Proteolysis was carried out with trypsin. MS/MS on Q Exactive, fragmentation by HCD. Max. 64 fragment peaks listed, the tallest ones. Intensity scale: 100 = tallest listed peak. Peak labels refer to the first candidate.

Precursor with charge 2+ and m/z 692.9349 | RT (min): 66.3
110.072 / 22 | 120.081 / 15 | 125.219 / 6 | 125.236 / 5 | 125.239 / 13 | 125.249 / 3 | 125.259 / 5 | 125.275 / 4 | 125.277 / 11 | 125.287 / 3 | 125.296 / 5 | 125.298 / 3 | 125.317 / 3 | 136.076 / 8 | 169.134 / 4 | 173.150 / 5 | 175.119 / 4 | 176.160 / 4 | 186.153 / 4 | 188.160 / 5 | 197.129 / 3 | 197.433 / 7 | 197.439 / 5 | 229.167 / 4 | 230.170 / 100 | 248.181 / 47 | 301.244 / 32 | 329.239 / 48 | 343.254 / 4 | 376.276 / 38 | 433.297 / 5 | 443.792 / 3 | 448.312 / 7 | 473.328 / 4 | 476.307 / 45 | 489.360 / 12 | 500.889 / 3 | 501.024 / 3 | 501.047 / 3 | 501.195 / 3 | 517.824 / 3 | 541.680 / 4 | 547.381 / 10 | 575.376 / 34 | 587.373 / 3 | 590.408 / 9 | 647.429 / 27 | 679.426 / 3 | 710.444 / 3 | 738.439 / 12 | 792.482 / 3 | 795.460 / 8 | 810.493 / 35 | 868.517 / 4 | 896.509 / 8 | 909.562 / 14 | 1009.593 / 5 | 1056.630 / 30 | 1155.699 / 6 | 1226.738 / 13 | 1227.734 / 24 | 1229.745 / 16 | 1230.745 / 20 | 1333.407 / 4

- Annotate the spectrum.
  376.276 -> y1 | 489.360 -> y2 | 590.408 -> y3 | 647.429 -> y4 | 810.493 -> y5 | 909.562 -> y6 | 1056.630 -> y7 | 329.239 -> b1 | 476.307 -> b2 | 575.376 -> b3 | 738.439 -> b4 | 795.460 -> b5 | 896.509 -> b6 | 1009.593 -> b7 | 792.482 -> y5-H2O | 301.244 -> a1 | 448.312 -> a2 | 547.381 -> a3 | 710.444 -> a4 | 868.517 -> a6 | 120.081 -> imm(F) | 136.076 -> imm(Y) | 230.170 -> cleaved tag

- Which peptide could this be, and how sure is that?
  {"[TMT6plex]-VFVYGTLK[TMT6plex]": "99%"}